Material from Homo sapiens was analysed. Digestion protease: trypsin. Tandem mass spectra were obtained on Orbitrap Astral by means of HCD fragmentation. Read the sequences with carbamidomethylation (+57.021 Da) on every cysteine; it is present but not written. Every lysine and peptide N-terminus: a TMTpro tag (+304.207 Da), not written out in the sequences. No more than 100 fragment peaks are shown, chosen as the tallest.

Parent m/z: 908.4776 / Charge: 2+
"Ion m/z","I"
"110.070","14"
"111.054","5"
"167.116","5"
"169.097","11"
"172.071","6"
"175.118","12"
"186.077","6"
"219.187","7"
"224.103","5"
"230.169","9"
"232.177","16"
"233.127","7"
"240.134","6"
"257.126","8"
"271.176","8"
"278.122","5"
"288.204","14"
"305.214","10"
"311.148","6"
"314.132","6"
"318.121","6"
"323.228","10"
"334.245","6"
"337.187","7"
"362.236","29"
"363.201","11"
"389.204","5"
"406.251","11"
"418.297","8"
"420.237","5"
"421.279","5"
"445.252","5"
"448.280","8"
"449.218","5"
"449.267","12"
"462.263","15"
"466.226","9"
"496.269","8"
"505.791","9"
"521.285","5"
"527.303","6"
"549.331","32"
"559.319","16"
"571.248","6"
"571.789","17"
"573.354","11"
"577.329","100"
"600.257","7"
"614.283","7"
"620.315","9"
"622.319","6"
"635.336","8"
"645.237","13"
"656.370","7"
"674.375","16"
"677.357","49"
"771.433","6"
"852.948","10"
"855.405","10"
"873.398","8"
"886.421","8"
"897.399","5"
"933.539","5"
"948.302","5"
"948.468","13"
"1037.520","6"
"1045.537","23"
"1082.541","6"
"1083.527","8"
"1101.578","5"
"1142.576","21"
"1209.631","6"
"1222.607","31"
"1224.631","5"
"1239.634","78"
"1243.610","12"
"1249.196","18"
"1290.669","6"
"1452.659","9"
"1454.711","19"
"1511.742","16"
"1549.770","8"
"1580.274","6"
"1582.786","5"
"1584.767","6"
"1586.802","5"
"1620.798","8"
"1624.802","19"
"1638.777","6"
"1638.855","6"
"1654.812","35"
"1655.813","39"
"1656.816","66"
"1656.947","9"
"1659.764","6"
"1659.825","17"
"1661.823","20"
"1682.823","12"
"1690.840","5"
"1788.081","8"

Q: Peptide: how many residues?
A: Peptide length = 15 residues.

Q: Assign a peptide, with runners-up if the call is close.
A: GSQPPPAAESQSSLR, confident, 99%

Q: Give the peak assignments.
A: 169.097 [internal-PA]; 175.118 [y1]; 240.134 [internal-PAA]; 271.176 [y2-NH3]; 288.204 [y2]; 305.214 [cleaved tag]; 334.245 [a1]; 337.187 [internal-PPAA]; 362.236 [b1]; 363.201 [internal-PPPA]; 421.279 [a2]; 449.267 [b2]; 462.263 [y4]; 466.226 [y9-NH3 2+]; 549.331 [a3]; 559.319 [b3-H2O]; 571.789 [y11 2+]; 577.329 [b3]; 620.315 [y12 2+]; 656.370 [b4-H2O]; 674.375 [b4]; 677.357 [y6]; 771.433 [b5]; 948.468 [y9]; 1045.537 [y10]; 1142.576 [y11]; 1209.631 [b10-NH3]; 1222.607 [y12-NH3]; 1239.634 [y12]; 1454.711 [y14]; 1511.742 [b13-NH3]; 1624.802 [b14-NH3]